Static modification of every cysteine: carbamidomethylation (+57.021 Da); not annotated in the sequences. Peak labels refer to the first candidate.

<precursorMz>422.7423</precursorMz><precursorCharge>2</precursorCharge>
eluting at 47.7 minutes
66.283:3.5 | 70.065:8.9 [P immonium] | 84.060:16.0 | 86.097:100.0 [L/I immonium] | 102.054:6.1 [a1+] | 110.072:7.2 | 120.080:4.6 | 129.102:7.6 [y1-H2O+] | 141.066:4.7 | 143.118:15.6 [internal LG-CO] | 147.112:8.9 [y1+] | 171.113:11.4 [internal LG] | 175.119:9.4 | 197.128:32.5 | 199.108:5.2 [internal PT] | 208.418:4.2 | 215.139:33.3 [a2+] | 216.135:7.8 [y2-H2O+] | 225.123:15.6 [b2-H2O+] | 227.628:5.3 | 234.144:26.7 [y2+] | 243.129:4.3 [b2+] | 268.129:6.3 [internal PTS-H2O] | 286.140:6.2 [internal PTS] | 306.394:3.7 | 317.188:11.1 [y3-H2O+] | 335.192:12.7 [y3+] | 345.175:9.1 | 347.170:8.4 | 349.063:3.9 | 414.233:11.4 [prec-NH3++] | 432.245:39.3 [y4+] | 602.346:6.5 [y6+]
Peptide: ELGLPTSK
Assignment confidence: 99%
Formula: C37H65N9O13
Intensity explained: 75%
Bonds covered: 5 of 7
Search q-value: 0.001
Source protein: Dipeptidase PepV (pepV, A0A0H2ZMN4)
Protein's organism: Streptococcus pneumoniae
Measured neutral mass: 843.470 Da
Order not fixed by the main ion series: E1-L2, G3-L4

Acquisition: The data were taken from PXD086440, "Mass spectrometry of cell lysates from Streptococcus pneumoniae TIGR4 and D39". Organisms in this study: Streptococcus pneumoniae TIGR4 and Streptococcus pneumoniae D39. Recorded for this sample: strain: D39; genotype: wild type; material: cell lysate; extract: size-exclusion fractions 4-5, >10 kDa, SDS-PAGE band. Proteins were subjected to digestion with trypsin. MS used: Q Exactive HF.